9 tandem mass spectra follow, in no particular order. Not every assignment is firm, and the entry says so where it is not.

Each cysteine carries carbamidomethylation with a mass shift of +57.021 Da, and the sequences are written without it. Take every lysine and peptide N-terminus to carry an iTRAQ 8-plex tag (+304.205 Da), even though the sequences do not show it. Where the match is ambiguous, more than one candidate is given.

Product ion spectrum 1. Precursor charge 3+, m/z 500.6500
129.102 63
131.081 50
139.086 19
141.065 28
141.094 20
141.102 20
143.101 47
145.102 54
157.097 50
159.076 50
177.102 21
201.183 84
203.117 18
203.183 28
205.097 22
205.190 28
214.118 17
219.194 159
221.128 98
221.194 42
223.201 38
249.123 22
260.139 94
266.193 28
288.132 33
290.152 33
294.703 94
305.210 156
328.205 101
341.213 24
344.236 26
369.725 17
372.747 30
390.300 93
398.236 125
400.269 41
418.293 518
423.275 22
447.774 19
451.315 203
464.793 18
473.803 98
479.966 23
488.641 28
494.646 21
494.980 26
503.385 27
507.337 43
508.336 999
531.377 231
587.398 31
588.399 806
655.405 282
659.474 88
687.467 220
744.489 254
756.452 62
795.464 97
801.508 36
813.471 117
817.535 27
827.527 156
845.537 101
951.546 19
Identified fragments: 129.10 = GV-CO internal, 131.08 = GT-CO internal, 141.07 = GT-H2O internal, 157.10 = GV internal, 159.08 = GT internal, 177.10 = FG-CO internal, 205.10 = FG internal, 214.12 = GVG internal, 221.13 = TF-CO internal, 249.12 = TF internal, 305.21 = cleaved tag, 328.21 = y3^2, 369.73 = y4-H2O^2, 390.30 = a1, 398.24 = y5-H2O^2, 418.29 = b1, 451.32 = y1, 494.65 = precursor-H2O^3, 494.98 = precursor-H2O^3 13C, 503.39 = a2, 508.34 = y2, 531.38 = b2, 588.40 = b3, 655.41 = y3, 659.47 = a4, 687.47 = b4, 744.49 = b5, 756.45 = y4, 795.46 = y5-H2O, 813.47 = y5, 817.54 = a6, 827.53 = b6-H2O, 845.54 = b6, 951.55 = y7-H2O
Top candidate: ILGVGTFGK (0.99)
Modifications: only the fixed ones
Calculated monoisotopic mass: 1498.9333 Da
Protein match: Uncharacterized protein (PTTT1_LOCUS3872, A0A8J9X0I1)
Neutral mass: 1498.928 Da

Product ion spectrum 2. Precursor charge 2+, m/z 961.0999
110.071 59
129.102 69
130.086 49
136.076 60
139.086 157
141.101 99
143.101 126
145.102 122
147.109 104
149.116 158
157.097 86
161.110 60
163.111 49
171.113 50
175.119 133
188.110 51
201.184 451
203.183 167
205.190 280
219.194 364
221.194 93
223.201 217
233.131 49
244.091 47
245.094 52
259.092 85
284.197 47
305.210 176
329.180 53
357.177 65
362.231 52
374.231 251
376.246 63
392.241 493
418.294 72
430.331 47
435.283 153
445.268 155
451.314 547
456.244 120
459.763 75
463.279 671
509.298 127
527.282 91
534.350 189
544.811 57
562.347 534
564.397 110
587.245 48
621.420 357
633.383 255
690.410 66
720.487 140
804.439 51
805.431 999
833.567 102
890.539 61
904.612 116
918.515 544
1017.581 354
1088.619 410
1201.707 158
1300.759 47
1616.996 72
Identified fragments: 129.10 = VG-CO internal, 157.10 = VG internal, 171.11 = AV internal, 244.09 = AGD internal, 284.20 = IVA internal, 305.21 = cleaved tag, 357.18 = AGDI internal, 392.24 = b1, 435.28 = a2, 445.27 = b2-H2O, 451.31 = y1, 463.28 = b2, 534.35 = a3, 562.35 = b3, 564.40 = y2, 621.42 = y3, 633.38 = b4, 690.41 = b5, 720.49 = y4, 805.43 = b6, 833.57 = y5, 904.61 = y6, 918.52 = b7, 1017.58 = b8, 1088.62 = b9, 1201.71 = b10, 1300.76 = b11
Top candidate: SAVAGDIVALVGLK (0.99)
Modifications: only the fixed ones
Calculated monoisotopic mass: 1920.1869 Da
Protein match: Elongation factor G, mitochondrial (PHATRDRAFT_11189, B7FVU7)
Neutral mass: 1920.185 Da

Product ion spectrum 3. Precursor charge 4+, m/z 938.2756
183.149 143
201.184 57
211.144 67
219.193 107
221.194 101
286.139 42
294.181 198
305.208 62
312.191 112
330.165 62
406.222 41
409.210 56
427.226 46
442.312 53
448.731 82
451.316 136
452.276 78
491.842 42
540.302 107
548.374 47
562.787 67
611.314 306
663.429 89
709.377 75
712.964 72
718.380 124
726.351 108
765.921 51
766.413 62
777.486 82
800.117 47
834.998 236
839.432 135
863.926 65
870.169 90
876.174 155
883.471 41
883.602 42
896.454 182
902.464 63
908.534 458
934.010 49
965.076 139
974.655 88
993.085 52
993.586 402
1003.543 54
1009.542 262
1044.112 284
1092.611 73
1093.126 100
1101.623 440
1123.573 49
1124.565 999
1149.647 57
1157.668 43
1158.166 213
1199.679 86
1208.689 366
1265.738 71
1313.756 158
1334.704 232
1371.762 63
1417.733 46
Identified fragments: 183.15 = PI-CO internal, 211.14 = PI internal, 286.14 = GLD internal, 294.18 = PIT-H2O internal, 312.19 = PIT internal, 330.17 = TLD internal, 442.31 = y2^2, 451.32 = y1, 452.28 = b1, 491.84 = y3^2, 540.30 = PITLD internal, 663.43 = y6^2, 712.96 = y7^2, 726.35 = b3, 777.49 = y8^2, 835.00 = y9^2, 839.43 = b4, 876.17 = y18^3, 896.45 = b5, 908.53 = y10^2, 934.01 = precursor-NH3^4, 965.08 = y11^2, 993.59 = y12^2, 1009.54 = b6, 1044.11 = y13^2, 1092.61 = y14-H2O^2, 1101.62 = y14^2, 1124.57 = b7, 1149.65 = y15-NH3^2, 1158.17 = y15^2, 1199.68 = y16-H2O^2, 1208.69 = y16^2, 1313.76 = y18^2, 1334.70 = b9, 1417.73 = b10-H2O
Top candidate: FCNLGLDPITLDTGLFDEVTEIVKK (0.99)
Modifications: only the fixed ones
Calculated monoisotopic mass: 3749.0729 Da
Protein match: NAD-dependent epimerase/dehydratase domain-containing protein (PTTT1_LOCUS6303, A0A8J9S0J9)
Neutral mass: 3749.073 Da

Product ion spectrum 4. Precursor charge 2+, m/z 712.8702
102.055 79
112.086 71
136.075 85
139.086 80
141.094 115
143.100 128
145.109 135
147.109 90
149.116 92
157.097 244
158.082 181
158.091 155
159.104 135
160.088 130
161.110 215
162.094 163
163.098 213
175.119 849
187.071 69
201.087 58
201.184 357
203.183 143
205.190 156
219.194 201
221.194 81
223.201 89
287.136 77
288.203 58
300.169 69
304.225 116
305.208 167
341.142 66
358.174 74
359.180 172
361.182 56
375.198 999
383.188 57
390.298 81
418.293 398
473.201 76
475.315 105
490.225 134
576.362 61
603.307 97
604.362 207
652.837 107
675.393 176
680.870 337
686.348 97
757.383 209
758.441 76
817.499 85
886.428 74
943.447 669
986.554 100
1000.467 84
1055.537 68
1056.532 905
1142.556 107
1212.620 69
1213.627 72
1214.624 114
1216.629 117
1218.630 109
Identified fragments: 102.06 = imm(E), 112.09 = imm(R-NH3), 158.09 = y1-NH3, 175.12 = y1, 287.14 = y2-NH3, 358.17 = y3-NH3, 375.20 = y3, 390.30 = a1, 418.29 = b1, 473.20 = y4-NH3, 475.32 = b2, 490.23 = y4, 576.36 = a3, 603.31 = y5, 604.36 = b3, 675.39 = b4, 680.87 = precursor-CH4SO^2, 686.35 = y6-CH4SO, 757.38 = y7-CH4SO, 886.43 = y8-CH4SO, 943.45 = y9-CH4SO
Top candidate: LGEAM[Oxidation]IDAER (0.99)
Modifications: oxidation on M5
Calculated monoisotopic mass: 1423.7284 Da
Protein match: Uncharacterized protein (PTTT1_LOCUS230, A0A8J9RYJ4)
Neutral mass: 1423.726 Da

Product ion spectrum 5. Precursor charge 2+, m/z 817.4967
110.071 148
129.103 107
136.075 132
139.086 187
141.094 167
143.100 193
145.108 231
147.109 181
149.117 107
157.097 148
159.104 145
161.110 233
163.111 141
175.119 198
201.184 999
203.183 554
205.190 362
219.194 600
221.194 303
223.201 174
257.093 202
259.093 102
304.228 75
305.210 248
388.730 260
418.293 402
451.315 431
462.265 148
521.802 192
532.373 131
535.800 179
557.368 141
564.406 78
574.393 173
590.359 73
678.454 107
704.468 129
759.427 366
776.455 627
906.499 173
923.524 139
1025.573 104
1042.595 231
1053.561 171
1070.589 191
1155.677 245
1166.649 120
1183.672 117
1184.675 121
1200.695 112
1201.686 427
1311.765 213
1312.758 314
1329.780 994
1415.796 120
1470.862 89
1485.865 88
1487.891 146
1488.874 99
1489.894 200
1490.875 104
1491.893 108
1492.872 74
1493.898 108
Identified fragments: 305.21 = cleaved tag, 388.73 = b4^2, 418.29 = b1, 451.32 = y1, 462.27 = b5^2, 521.80 = y6-H2O^2, 535.80 = b6^2, 557.37 = b2-NH3, 564.41 = y2, 574.39 = b2, 759.43 = b4-NH3, 776.46 = b4, 906.50 = b5-NH3, 923.52 = b5, 1042.60 = y6-H2O, 1053.56 = b6-NH3, 1070.59 = b6, 1155.68 = a7, 1166.65 = b7-NH3, 1183.67 = b7, 1184.68 = b7 13C
Top candidate: LRSDFFLK (0.98)
Modifications: only the fixed ones
Calculated monoisotopic mass: 1632.9813 Da
Protein match: Peroxidase domain-containing protein (PHATRDRAFT_bd1645, B7S401)
Neutral mass: 1632.979 Da

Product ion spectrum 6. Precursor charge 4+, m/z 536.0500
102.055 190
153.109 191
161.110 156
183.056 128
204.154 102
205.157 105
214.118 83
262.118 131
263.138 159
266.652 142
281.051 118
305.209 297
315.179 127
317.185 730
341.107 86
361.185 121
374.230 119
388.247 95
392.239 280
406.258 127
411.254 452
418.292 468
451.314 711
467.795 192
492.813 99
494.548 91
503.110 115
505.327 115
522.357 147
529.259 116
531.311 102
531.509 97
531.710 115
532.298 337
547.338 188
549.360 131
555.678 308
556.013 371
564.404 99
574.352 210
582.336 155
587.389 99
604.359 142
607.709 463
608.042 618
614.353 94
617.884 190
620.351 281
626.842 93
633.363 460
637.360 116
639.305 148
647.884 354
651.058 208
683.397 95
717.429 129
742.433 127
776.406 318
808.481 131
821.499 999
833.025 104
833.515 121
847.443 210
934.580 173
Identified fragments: 102.06 = imm(E), 361.19 = FNV internal, 411.25 = y7^2, 418.29 = b1, 467.80 = y8^2, 532.30 = y15^3, 547.34 = b2, 574.35 = y10^2, 587.39 = y5, 604.36 = b3, 647.88 = y11^2, 683.40 = y12^2, 776.41 = b5, 821.50 = y7, 847.44 = b6, 934.58 = y8
Top candidate: IEGGDAFNVLPHSVLLR (0.45); or IEGGDAFNVIPHSVLLR (0.45)
These differ only by I and L, which have the same mass.
Neutral mass: 2140.171 Da

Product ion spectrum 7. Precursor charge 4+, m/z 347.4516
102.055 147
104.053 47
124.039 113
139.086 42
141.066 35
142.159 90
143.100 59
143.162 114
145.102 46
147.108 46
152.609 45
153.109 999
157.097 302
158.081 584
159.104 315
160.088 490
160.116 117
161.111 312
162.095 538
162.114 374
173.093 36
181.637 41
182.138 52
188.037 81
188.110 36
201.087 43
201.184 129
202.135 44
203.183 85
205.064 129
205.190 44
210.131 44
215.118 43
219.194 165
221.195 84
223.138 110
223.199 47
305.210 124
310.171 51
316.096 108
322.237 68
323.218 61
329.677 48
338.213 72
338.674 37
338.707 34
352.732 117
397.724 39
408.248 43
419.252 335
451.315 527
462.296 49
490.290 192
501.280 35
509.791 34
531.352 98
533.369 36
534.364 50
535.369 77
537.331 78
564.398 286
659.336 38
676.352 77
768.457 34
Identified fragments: 102.06 = imm(E), 104.05 = imm(M), 305.21 = cleaved tag, 419.25 = b1, 451.32 = y1, 462.30 = a2, 490.29 = b2, 564.40 = y2, 676.35 = b4, 768.46 = y4
Top candidate: NAEGM[Oxidation]LK (0.99)
Modifications: oxidation on M5
Calculated monoisotopic mass: 1385.7798 Da
Protein match: Uncharacterized protein (PTTT1_LOCUS47237, A0A8J9TLQ0)
Neutral mass: 1385.777 Da

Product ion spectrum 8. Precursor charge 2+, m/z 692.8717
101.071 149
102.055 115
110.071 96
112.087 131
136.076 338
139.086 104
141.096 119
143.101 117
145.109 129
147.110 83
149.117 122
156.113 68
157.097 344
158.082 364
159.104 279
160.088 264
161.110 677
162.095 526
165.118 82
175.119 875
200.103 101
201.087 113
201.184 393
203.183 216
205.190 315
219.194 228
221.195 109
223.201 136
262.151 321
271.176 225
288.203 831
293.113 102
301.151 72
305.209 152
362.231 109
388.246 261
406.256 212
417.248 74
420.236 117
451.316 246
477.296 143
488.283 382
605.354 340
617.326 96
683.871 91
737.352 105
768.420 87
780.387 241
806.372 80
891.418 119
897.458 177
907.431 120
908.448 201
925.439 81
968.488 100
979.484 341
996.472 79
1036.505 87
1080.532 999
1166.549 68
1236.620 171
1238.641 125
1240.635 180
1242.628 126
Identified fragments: 101.07 = imm(Q), 102.06 = imm(E), 112.09 = imm(R-NH3), 136.08 = imm(Y), 175.12 = y1, 200.10 = AQ internal, 201.09 = EA internal, 271.18 = y2-NH3, 288.20 = y2, 293.11 = YE internal, 406.26 = b1, 417.25 = y3, 477.30 = b2, 488.28 = y4, 605.35 = b3, 617.33 = y5, 683.87 = precursor-H2O^2, 768.42 = b4, 780.39 = y6, 891.42 = y7-NH3, 897.46 = b5, 908.45 = y7, 979.48 = y8
Top candidate: TAQYEAELR (0.99)
Modifications: only the fixed ones
Calculated monoisotopic mass: 1383.7301 Da
Protein match: AAA+ ATPase domain-containing protein (PHATRDRAFT_44478, B7FU93)
Neutral mass: 1383.729 Da

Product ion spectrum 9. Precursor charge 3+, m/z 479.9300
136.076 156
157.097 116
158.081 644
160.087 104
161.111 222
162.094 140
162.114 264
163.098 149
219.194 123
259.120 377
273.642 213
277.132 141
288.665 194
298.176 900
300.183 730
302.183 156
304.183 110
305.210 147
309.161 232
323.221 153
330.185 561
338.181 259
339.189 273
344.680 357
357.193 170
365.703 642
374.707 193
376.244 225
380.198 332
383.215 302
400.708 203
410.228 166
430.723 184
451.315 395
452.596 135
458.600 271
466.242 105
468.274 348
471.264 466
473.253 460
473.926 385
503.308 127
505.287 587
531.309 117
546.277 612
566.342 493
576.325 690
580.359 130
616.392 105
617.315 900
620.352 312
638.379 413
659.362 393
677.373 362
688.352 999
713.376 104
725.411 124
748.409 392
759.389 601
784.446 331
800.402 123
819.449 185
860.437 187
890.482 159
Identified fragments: 136.08 = imm(Y), 305.21 = cleaved tag, 357.19 = y3^2, 400.71 = y4^2, 451.32 = y1, 458.60 = precursor-CH4SO^3, 468.27 = b1, 473.93 = precursor-H2O^3, 566.34 = y2, 638.38 = b3, 713.38 = y3, 725.41 = b4, 800.40 = y4
Top candidate: YVASM[Oxidation]DK (0.90)
Modifications: oxidation on M5
Calculated monoisotopic mass: 1436.7795 Da
Protein match: ATP synthase subunit O, mitochondrial (PTTT1_LOCUS46706, A0A8J9SHL9)
Neutral mass: 1436.768 Da

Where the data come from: organism=Phaeodactylum tricornutum. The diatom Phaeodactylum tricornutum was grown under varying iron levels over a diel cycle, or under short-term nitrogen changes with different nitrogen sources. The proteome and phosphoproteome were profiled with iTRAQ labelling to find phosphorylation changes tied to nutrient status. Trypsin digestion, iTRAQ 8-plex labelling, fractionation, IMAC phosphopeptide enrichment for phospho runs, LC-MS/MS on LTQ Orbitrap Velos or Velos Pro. The peptides result from digestion with trypsin. Spectrometer: LTQ Orbitrap Velos.